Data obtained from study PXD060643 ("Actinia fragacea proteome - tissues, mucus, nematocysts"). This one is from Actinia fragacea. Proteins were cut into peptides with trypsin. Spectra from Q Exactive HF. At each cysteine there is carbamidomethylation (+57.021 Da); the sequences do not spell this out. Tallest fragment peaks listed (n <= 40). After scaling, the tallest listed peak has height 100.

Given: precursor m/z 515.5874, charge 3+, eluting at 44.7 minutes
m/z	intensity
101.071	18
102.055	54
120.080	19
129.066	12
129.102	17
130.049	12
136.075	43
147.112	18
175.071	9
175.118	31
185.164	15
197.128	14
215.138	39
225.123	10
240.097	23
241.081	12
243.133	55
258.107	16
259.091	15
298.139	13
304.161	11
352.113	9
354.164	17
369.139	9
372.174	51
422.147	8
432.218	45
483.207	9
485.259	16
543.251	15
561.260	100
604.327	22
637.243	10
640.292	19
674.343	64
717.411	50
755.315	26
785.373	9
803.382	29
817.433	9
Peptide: IEELEQELEQER - 0.99
Modifications: none | Elemental formula: C64H105N17O27 | Calculated mass: 1543.7366 Da | Precursor error: +2.4 ppm | Share of listed intensity explained: 65% | Backbone bonds with an ion: 9 of 11 | Observed mass: 1543.740 Da | Order taken from the database: I1-E2, E5-Q6
Peak assignments: 101.07 Q immonium, 102.06 E immonium, 175.12 y1, 215.14 a2, 225.12 b2-H2O, 240.10 internal-EQ-H2O, 241.08 internal-EE-H2O, 243.13 b2, 258.11 internal-EQ, 259.09 internal-EE, 304.16 y2, 354.16 b3-H2O, 372.17 b3, 432.22 y3, 485.26 b4, 543.25 y4-H2O, 561.26 y4, 674.34 y5, 785.37 y6-H2O, 803.38 y6